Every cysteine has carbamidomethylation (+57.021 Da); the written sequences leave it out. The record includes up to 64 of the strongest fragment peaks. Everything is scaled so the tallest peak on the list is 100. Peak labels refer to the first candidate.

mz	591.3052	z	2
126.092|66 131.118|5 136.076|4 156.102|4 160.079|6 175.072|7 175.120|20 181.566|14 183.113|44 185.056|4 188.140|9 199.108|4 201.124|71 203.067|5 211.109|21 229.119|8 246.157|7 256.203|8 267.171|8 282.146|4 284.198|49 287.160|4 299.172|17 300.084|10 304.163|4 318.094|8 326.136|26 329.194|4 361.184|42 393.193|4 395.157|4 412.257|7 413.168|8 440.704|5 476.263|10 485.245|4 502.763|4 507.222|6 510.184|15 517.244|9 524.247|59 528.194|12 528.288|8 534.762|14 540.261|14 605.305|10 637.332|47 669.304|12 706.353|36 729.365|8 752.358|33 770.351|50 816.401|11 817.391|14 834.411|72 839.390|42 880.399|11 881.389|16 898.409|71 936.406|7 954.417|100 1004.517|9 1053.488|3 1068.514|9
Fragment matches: 175.120 is y1 +R; 246.157 is y2 +A; 393.193 is y3 +M(+15.99); 540.261 is y4 +F; 669.304 is y5 +E; 770.351 is y6 +T; 898.409 is y7 +Q; 1068.514 is y8 +K(+42.01); 534.762 is y8²⁺; 284.198 is b2 +IK(+42.01); 412.257 is b3 +Q; 329.194 is y3-CH4SO; 476.263 is y4-CH4SO; 605.305 is y5-CH4SO; 706.353 is y6-CH4SO; 834.411 is y7-CH4SO; 880.399 is y7-H2O; 881.389 is y7-NH3; 440.704 is y7-H2O²⁺; 1004.517 is y8-CH4SO; 502.763 is y8-CH4SO²⁺; 267.171 is b2-NH3; 256.203 is a2; 126.092 is imm(K(ac)-NH3)
First choice: IK(+42.01)QTEFM(+15.99)AR 99%
Modified residues: acetylation on K2 and oxidation on M7
Monoisotopic mass: 1180.5910 Da
Mass error: +4.1 ppm
Intensity explained: 42%
Backbone bonds with an ion: 8 of 8
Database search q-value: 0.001
Source protein: Endoplasmic reticulum transmembrane helix translocase (SPF1, P39986)
Residues: 858-866
Neutral mass: 1180.596 Da
Termini: one end was not made by the enzyme
Order not fixed by the main ion series: none

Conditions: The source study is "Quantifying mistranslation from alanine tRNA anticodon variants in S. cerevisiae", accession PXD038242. The sample was taken from Saccharomyces cerevisiae. Sample details: material: cells; medium: medium lacking leucine and uracil. The sample was digested using trypsin. Instrument: Orbitrap Eclipse; fragmentation: HCD.